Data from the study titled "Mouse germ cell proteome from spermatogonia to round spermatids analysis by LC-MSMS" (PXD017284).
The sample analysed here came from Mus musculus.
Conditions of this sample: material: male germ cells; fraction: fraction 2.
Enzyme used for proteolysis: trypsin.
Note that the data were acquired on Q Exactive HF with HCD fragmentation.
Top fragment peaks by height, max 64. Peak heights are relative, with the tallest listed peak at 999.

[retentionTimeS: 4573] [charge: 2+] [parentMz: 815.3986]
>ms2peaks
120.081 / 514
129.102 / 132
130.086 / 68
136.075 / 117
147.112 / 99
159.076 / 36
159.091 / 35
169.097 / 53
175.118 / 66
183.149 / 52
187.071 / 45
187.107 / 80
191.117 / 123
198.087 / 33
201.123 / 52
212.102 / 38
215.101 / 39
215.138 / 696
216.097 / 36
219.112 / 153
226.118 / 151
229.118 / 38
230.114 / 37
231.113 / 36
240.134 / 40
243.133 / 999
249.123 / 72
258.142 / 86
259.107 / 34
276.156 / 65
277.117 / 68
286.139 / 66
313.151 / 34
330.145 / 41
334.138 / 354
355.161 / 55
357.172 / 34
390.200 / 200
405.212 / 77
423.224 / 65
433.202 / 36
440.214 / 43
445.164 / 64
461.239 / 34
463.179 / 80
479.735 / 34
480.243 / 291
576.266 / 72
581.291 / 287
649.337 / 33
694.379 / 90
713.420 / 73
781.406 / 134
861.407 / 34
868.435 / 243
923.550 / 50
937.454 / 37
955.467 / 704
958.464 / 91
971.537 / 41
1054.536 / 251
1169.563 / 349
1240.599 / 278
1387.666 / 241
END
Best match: IEFADVSSSLTGFEK [near certain, 99%]
Chemical formula: C73H112N16O26 | Calculated mass: 1628.7934 Da | Precursor mass error: -6.6 ppm | Matched intensity: 84% | Bond coverage: 13 of 14 | Taxon: Mus musculus | Precursor neutral mass: 1628.783 Da | Order not fixed by the main ion series: I1-E2
Fragment ions: 120.08 (imm F); 129.10 (y1-18); 130.09 (y1-17); 147.11 (y1); 159.08 (internal TG); 169.10 (internal VS-18); 187.07 (internal AD); 187.11 (internal VS); 191.12 (internal FA-28); 201.12 (internal SL); 215.10 (internal DV); 215.14 (a2); 219.11 (internal FA); 243.13 (b2); 249.12 (internal EF-28); 258.14 (y2-18); 259.11 (internal EF-18); 276.16 (y2); 277.12 (internal EF); 286.14 (internal ADV); 334.14 (internal FAD); 390.20 (b3); 405.21 (y3-18); 423.22 (y3); 461.24 (b4); 463.18 (internal EFAD); 480.24 (y4); 576.27 (b5); 581.29 (y5); 694.38 (y6); 781.41 (y7); 868.44 (y8); 937.45 (y9-18); 955.47 (y9); 1054.54 (y10); 1169.56 (y11); 1240.60 (y12); 1387.67 (y13)